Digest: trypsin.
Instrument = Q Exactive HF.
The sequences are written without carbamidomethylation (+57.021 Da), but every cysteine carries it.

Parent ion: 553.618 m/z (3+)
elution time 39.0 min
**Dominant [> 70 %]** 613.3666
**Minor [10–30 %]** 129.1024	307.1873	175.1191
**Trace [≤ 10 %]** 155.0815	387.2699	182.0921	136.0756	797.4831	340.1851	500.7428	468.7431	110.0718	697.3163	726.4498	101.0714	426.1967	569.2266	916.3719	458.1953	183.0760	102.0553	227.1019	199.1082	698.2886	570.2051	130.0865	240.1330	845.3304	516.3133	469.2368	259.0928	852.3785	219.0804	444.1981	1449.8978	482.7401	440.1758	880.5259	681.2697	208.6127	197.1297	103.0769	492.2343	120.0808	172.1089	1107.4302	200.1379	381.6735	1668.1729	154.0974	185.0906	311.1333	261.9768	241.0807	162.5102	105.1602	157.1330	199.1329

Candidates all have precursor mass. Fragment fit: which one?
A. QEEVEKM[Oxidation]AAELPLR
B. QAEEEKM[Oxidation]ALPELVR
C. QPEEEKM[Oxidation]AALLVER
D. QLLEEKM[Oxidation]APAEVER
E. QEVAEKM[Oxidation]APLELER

Option B. b and y ions with a match: 1 for A, 7 for B, 2 for C, 1 for D and 2 for E.

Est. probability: 99%
Matched peaks: a1 101.0714; immonium E 102.0553; a2 172.1089; y1 175.1191; b2-H2O 182.0921; b2-NH3 183.0760; internal PE-CO 199.1082; internal M[Oxidation]A 219.0804; internal PE 227.1019; internal EE-H2O 241.0807; internal EE 259.0928; y5^2+ 307.1873; b3-H2O 311.1333; internal LPE 340.1851; y3 387.2699; b4-H2O 440.1758; y4 516.3133; b5-H2O 569.2266; b5-NH3 570.2051; y5 613.3666; b6-H2O 697.3163; y6 726.4498; y7 797.4831; b7-NH3 845.3304; y8-CH4SO 880.5259; b8-NH3 916.3719